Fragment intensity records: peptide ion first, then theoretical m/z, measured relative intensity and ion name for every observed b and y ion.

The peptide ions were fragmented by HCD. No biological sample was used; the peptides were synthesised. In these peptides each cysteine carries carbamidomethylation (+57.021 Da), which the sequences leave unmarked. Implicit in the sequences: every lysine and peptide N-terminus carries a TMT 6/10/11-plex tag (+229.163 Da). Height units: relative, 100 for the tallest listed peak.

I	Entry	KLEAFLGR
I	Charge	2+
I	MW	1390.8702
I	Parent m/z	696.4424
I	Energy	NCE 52
ProductMz    RA (%) Annotation
  175.119       100        y1
  232.140        24        y2
  345.224        12        y3
  450.800         4     b4 2+
  492.293         9        y4
  563.330        23        y5
  587.428        34        b1
  700.512         8        b2
  805.457         4        y7
  829.555        18        b3
$$$$

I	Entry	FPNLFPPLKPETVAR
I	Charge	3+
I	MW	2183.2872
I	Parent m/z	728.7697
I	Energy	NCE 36
ProductMz    RA (%) Annotation
  175.119        13        y1
  246.156         2        y2
  377.239        48        b1
  446.272         8        y4
  515.316         4     y7 2+
  588.334        27        b3
  620.385        12     y9 2+
  668.911       100    y10 2+
  672.367        20        y6
  701.418        39        b4
  742.445        14    y11 2+
  756.971        13     b9 2+
  798.987         3    y12 2+
  848.487        33        b5
  856.009         3    y13 2+
  870.018         4    b11 2+
  904.535        34    y14 2+
  920.542         2    b12 2+
  970.076         3    b13 2+
 1005.595         5    b14 2+
 1029.625         4        y7
 1142.709         2        y8
 1239.762        18        y9
 1336.815        45       y10
 1483.883         5       y11
$$$$

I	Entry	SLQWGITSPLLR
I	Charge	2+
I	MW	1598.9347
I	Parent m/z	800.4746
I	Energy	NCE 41
ProductMz    RA (%) Annotation
  175.119       100        y1
  288.203        10        y2
  317.202        93        b1
  401.287         3        y3
  430.286        56        b2
  498.340        30        y4
  558.345        91        b3
  585.372        17        y5
  686.420        16        y6
  744.424        23        b4
  799.504         7        y7
  801.446        76        b5
  856.525        36        y8
  914.530        23        b6
 1015.577        12        b7
 1042.604        30        y9
 1102.609         9        b8
 1170.663        15       y10
 1283.747        11       y11
 1312.746         2       b10
$$$$

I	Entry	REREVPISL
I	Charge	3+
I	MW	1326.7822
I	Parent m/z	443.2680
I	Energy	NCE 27
ProductMz    RA (%) Annotation
  132.102        28        y1
  219.134        52        y2
  258.161         2     b2 2+
  336.211         6     b3 2+
  400.732        11     b4 2+
  429.271         3        y4
  450.267        14     b5 2+
  498.793        15     b6 2+
  528.339         2        y5
  555.335       100     b7 2+
  598.851        50     b8 2+
$$$$

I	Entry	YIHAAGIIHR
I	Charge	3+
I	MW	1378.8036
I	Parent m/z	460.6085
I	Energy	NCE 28
ProductMz    RA (%) Annotation
  175.119        19        y1
  213.135         1     y3 2+
  298.187         2     y5 2+
  312.178         6        y2
  322.192       100     b3 2+
  333.706         4     y6 2+
  357.710        47     b4 2+
  369.224         4     y7 2+
  393.234        28        b1
  421.740        23     b6 2+
  425.262        16        y3
  437.754         5     y8 2+
  478.282         5     b7 2+
  506.318        56        b2
  534.824         2     b8 2+
  538.346         6        y4
  595.367        39        y5
  643.377        11        b3
  666.405        48        y6
  737.442        29        y7
  842.472         3        b6
 1068.640         1        b8
$$$$